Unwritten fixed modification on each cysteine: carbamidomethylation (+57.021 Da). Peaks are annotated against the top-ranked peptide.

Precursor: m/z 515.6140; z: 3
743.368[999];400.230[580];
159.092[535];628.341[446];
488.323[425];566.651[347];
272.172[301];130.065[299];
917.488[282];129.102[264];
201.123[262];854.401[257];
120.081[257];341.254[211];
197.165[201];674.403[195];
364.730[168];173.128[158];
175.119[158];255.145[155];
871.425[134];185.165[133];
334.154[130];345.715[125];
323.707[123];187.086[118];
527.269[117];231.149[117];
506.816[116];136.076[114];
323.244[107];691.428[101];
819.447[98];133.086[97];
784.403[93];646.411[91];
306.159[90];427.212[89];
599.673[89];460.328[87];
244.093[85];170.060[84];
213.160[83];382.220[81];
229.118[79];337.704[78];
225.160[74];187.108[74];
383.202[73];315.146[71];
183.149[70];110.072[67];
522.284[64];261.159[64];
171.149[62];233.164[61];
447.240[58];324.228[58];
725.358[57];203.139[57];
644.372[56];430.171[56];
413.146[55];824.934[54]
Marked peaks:
175.119: y1
272.172: y2
400.230: y3
628.341: y5
743.368: y6
871.425: y7
341.254: b3
488.323: b4
674.403: b5
337.704: b5++
917.488: b7
255.145: y2-NH3
382.220: y3-H2O
383.202: y3-NH3
306.159: y5-NH3++
725.358: y6-H2O
854.401: y7-NH3
427.212: y7-H2O++
323.244: b3-H2O
324.228: b3-NH3
460.328: a4
646.411: a5
185.165: internal VL-CO
201.123: internal DL-CO
213.160: internal VL
229.118: internal DL
233.164: internal LF-CO
244.093: internal QD
261.159: internal LF
315.146: internal WQ
334.154: internal FW
430.171: internal WQD
447.240: internal LFW
120.081: imm F
159.092: imm W
Proposed sequence: KVLFWQDLDQPR, confident, 99%
Modified residues: none | Molecular formula: C72H109N19O19 | Precursor error: +3.5 ppm | Explained intensity: 66% | From protein: Low-density lipoprotein receptor-related protein 5 (LRP5, O75197) | Protein positions: 143-154 | Precursor neutral mass: 1543.820 Da | Residues the ladder does not order: K1-L3, L8-D9

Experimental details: Sample from Homo sapiens. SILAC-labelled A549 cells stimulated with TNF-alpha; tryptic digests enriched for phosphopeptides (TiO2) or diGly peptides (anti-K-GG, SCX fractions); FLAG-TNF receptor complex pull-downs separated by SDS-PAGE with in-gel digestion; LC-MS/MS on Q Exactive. Conditions of this sample: strain: A549; material: cells; treatment: TNF-alpha; extract: FLAG-TNF receptor complex pull-down, in-gel digestion; method: SILAC labelling; fraction: 2. Proteins were cut into peptides with trypsin. The data were collected using HCD fragmentation.